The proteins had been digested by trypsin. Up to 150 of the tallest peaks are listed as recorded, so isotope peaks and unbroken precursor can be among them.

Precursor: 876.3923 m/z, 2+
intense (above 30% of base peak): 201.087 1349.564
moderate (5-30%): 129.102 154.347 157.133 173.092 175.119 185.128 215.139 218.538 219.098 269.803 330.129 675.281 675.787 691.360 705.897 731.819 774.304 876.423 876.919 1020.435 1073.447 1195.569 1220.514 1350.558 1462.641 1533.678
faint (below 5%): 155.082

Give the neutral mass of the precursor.
The calculation (m/z − 1.00728) × 2 returns 1750.770 Da.

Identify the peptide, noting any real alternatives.
1) AEEYGSHPTTFELAEA (prob. 0.99)

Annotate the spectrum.
157.133 LA-CO internal, 173.092 a2, 185.128 LA internal, 201.087 b2, 219.098 y2, 330.129 b3, 675.281 b12²⁺, 675.787 b12²⁺ 13C, 731.819 b13²⁺, 774.304 b7, 1073.447 b10, 1220.514 b11, 1349.564 b12, 1350.558 b12 13C, 1462.641 b13, 1533.678 b14

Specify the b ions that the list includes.
b2, b3, b7, b10, b11, b12, b13 and b14.